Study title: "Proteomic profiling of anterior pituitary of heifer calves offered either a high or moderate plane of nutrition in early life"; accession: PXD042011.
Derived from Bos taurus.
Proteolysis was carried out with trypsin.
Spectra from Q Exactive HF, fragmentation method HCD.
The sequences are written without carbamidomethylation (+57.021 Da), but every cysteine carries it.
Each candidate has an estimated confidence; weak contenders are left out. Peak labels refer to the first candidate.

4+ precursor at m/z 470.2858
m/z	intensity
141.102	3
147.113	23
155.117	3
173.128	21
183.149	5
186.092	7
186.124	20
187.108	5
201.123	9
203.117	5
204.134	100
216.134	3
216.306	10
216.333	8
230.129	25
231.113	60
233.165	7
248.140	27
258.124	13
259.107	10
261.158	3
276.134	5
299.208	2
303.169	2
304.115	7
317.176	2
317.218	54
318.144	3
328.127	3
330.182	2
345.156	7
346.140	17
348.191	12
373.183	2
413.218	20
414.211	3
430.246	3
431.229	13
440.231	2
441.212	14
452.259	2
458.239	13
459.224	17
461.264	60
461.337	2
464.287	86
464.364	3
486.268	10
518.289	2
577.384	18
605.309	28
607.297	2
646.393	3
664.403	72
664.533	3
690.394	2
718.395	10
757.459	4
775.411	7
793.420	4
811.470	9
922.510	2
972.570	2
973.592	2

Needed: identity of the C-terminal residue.
K = lysine.

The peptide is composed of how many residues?
The peptide is 17 residues long.

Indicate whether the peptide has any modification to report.
Nope.

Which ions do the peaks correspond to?
| m/z | ion |
|---|---|
| 147.11 | y1 +K |
| 204.13 | y2 +G |
| 317.22 | y3 +I |
| 464.29 | y4 +F |
| 757.46 | y7 +PPV |
| 373.18 | b3 +DRT |
| 486.27 | b4 +I |
| 186.12 | y2-H2O |
| 187.11 | y2-NH3 |
| 299.21 | y3-H2O |

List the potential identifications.
DRTIPIPISKPPVFIGK
Match confidence: 99%
Not ruled out: none